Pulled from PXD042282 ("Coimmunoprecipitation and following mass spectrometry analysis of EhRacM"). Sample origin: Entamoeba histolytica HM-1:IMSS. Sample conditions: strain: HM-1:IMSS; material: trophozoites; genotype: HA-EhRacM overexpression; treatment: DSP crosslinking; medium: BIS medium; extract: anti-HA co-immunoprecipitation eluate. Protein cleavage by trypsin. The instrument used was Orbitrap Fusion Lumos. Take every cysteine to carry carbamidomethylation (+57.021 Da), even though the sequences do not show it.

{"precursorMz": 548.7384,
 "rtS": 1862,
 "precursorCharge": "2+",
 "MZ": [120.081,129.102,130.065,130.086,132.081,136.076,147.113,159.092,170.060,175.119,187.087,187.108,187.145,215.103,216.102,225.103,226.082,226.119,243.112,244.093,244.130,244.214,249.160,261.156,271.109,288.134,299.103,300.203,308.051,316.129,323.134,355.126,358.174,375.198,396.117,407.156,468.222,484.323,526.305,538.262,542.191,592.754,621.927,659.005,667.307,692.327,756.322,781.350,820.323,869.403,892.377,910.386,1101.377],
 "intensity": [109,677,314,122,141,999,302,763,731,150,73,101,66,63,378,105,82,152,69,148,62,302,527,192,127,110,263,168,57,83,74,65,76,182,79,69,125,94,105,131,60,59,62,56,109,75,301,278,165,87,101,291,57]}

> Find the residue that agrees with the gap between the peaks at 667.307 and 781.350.
Spacing 114.043 -> asparagine (N), residue mass 114.043.

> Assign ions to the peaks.
147.113 -> y1; 261.156 -> y2; 375.198 -> y3; 538.262 -> y4; 667.307 -> y5; 781.350 -> y6; 910.386 -> y7; 316.129 -> b2; 129.102 -> y1-H2O; 130.086 -> y1-NH3; 244.130 -> y2-NH3; 358.174 -> y3-NH3; 892.377 -> y7-H2O; 542.191 -> b4-NH3; 288.134 -> a2; 407.156 -> internal NEY; 136.076 -> Imm-Y; 159.092 -> Imm-W

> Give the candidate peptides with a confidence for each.
WENEYNNK [near certain, 99%]